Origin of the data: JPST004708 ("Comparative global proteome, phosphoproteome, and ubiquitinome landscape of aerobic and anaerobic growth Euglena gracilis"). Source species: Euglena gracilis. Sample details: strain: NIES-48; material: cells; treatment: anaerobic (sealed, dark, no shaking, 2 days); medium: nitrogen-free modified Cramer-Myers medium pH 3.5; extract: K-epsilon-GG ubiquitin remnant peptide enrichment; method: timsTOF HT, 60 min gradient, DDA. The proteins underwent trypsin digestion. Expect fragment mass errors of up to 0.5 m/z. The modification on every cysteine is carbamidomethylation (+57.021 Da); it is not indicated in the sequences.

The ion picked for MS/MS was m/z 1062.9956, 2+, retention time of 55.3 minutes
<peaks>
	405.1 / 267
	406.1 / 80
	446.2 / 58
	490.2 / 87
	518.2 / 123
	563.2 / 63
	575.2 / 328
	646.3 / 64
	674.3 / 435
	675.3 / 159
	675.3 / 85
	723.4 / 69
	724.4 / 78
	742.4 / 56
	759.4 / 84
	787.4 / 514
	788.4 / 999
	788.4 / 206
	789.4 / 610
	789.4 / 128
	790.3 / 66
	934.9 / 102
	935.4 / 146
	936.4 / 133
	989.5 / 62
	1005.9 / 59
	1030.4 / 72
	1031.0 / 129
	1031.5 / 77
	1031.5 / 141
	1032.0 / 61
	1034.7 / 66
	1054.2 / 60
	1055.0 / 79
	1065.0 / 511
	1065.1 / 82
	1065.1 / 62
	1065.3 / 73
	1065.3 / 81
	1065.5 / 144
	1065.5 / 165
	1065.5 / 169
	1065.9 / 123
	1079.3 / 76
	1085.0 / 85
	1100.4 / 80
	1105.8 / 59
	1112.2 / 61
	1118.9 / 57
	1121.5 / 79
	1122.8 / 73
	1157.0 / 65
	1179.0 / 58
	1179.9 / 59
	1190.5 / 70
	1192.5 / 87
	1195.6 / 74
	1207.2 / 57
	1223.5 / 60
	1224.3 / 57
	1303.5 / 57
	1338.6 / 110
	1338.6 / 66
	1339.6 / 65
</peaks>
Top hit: WAM[Oxidation]LGVLGCWFPECINR
Est. probability: 0.99
Calculated monoisotopic mass: 2123.9743 Da; Share of listed intensity explained: 42%
Fragment ions:
  405.1 b3
  406.1 b3+i
  490.2 a4
  518.2 b4
  575.2 b5
  646.3 a6
  674.3 b6
  675.3 b6+i
  759.4 a7
  787.4 b7
  788.4 y6
  934.9 y15^2
  935.4 y7
  1121.5 y8
  1190.5 b10
  1338.6 y10